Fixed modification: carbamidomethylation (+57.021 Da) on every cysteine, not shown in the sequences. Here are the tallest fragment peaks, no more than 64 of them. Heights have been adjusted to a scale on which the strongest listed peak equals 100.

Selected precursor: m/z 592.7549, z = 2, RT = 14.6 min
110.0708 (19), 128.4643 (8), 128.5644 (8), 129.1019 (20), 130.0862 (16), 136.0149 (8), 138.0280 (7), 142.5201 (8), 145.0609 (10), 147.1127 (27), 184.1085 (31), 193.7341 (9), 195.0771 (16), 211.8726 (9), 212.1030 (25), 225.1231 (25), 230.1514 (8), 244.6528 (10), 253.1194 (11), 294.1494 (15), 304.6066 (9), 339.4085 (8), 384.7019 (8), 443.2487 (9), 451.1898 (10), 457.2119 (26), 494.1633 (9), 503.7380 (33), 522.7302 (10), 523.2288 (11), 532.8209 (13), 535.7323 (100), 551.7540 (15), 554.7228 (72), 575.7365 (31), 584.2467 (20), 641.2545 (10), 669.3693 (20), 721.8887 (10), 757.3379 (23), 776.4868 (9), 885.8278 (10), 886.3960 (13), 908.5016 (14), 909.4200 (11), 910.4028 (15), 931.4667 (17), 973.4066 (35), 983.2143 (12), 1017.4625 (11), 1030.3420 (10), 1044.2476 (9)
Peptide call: NPSEYHYM[+15.9949]K
Estimated confidence: 99%
Mods: oxidation on M8; Share of listed intensity explained: 46%; Bonds covered: 6 of 8; Observed mass: 1183.495 Da; Residues the ladder does not order: S3-E4, Y5-H6
Assigned peaks: 147.1127 y1, 294.1494 y2, 457.2119 y3, 757.3379 y5, 973.4066 y7, 535.7323 y8++, 212.1030 b2, 129.1019 y1-H2O, 130.0862 y1-NH3, 230.1514 y2-CH4SO, 503.7380 y8-CH4SO++, 195.0771 b2-NH3, 184.1085 a2, 584.2467 p-NH3++, 110.0708 imm. H

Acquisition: Species sampled: Homo sapiens. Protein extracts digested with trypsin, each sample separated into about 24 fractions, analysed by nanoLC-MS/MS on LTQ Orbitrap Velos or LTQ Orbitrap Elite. Proteolysis was carried out with trypsin. Ions fragmented via HCD.